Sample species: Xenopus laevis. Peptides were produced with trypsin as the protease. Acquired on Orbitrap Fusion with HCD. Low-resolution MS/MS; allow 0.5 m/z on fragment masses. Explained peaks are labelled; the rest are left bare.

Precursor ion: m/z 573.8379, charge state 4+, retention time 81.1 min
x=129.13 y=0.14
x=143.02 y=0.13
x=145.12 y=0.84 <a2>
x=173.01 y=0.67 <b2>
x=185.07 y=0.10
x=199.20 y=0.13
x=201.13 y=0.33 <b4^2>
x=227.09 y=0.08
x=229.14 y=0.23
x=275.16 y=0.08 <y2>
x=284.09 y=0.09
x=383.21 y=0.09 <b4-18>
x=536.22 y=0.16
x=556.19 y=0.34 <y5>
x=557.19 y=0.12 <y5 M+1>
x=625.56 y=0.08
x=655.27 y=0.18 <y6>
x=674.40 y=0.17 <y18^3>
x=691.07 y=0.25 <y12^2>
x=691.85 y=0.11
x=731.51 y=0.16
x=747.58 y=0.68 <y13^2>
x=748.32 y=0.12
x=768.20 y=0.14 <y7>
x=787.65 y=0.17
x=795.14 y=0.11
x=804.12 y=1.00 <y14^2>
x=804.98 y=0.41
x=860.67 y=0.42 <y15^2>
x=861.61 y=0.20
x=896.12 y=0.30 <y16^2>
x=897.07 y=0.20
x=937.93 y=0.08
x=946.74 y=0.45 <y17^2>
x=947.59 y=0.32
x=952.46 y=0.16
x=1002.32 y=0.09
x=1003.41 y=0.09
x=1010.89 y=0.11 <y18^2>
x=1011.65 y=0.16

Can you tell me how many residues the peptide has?
Residue count: 21.

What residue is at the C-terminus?
It is lysine (K).

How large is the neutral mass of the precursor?
2291.322 Da, the result of (m/z minus 1.00728) times 4.

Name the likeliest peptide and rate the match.
TAVETAILLLRIDDIVSGHKK, firm, 99%

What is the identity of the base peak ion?
The ion y14^2 gives the peak at m/z 804.12; it corresponds to the last 14 residues (LLLRIDDIVSGHKK), charge 2+.